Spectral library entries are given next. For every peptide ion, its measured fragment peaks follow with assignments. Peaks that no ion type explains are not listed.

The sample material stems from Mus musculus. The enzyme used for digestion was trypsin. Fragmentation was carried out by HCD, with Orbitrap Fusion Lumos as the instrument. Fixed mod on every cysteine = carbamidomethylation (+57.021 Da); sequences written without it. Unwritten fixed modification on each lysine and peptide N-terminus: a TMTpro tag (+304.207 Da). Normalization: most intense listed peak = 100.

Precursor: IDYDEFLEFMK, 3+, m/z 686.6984
102.055 9 E immonium
104.053 2 M immonium
120.081 92 F immonium
136.076 4 Y immonium
215.139 4 internal LE-CO
233.165 5 internal FL-CO
243.134 11 internal LE
245.077 8 internal DE
249.123 6 internal EF-CO
261.161 4 internal FL
277.119 2 internal EF
279.098 4 internal DY
291.684 2 y2++
305.215 7 intact tag
390.203 2 internal EFL
390.304 3 a1
394.124 3 internal DYD
418.299 14 b1
451.320 69 y1
533.326 21 b2
582.362 54 y2
696.390 14 b3
729.430 32 y3
811.417 38 b4
840.462 5 y4-H2O
858.472 16 y4
912.463 8 a5
940.460 100 b5
971.558 3 y5
1059.535 9 a6
1069.516 2 b6-H2O
1087.529 46 b6
1200.611 4 b7
1329.654 4 b8
1330.668 5 b8 iso1
How sure: very strong, 99%

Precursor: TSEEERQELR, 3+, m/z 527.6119
102.055 15 E immonium
158.092 19 y1-NH3
175.119 80 y1
288.203 100 y2
305.214 27 intact tag
351.206 22 y5++
415.728 72 y6++
480.250 29 y7++
545.300 13 y4
582.795 13 b7++
622.339 36 b3
647.315 52 b8++
751.379 39 b4
830.457 21 y6
831.460 22 y6 iso1
942.461 13 y7-NH3
1158.540 13 y9-NH3
How sure: very strong, 99%

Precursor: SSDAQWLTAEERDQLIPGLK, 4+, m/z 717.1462
101.071 3 Q immonium
155.082 20 internal PG
159.092 44 W immonium
268.166 8 internal IPG
305.215 6 intact tag
359.743 65 y4++
392.247 4 b1
451.321 47 y1
564.405 19 y2
594.307 24 b3
621.426 44 y3
665.343 12 b4
793.403 63 b5
801.462 3 y11++
836.984 4 y12++
839.922 3 b12++
887.507 11 y13++
897.437 26 b13++
944.050 3 y14++
952.462 4 b14-H2O++
961.466 100 b14++
979.482 13 b6
1009.499 4 b15-NH3++
1018.008 96 b15++
1074.550 32 b16++
1092.565 5 b7
How sure: very strong, 99%